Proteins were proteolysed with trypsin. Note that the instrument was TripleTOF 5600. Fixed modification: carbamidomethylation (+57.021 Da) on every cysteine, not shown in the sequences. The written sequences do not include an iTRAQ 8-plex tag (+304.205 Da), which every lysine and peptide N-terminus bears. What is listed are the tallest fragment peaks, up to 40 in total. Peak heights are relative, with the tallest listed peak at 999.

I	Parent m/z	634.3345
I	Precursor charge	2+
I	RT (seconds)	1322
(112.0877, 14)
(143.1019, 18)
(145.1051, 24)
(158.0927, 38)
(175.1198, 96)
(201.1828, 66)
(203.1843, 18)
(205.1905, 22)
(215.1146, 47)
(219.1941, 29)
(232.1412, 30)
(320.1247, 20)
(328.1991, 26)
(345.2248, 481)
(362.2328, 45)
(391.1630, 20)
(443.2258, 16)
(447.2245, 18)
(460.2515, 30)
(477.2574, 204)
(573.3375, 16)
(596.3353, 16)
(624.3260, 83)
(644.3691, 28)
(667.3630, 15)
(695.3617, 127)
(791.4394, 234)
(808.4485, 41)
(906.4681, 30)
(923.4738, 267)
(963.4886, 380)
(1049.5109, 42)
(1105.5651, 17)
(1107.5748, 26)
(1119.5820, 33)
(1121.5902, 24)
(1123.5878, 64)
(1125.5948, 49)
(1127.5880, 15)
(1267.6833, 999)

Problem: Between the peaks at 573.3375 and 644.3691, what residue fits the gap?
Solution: The gap is 71.0316, which matches alanine (A), residue mass 71.0371.

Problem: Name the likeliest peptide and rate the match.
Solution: {"GDFAIDIGR": "99%"}

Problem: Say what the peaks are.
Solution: 112.0877 Imm-R-NH3, 158.0927 y1-NH3+, 175.1198 y1+, 215.1146 y2-NH3+, 232.1412 y2+, 328.1991 y3-NH3+, 345.2248 y3+, 362.2328 b1+, 443.2258 y4-NH3+, 447.2245 int DFAI, 460.2515 y4+, 477.2574 b2+, 573.3375 y5+, 596.3353 a3+, 624.3260 b3+, 644.3691 y6+, 667.3630 a4+, 695.3617 b4+, 791.4394 y7+, 808.4485 b5+, 906.4681 y8+, 923.4738 b6+, 1267.6833 precursor+

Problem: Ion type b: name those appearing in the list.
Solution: b1, b2, b3, b4, b5 and b6.

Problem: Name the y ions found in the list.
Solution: y1, y2, y3, y4, y5, y6, y7 and y8.

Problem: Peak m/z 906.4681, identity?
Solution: The ion y8+ accounts for m/z 906.4681: the last 8 residues (DFAIDIGR), charge 1+.

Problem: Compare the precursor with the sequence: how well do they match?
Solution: Taking 634.3510 as the calculated m/z, the error equals -26.1 ppm.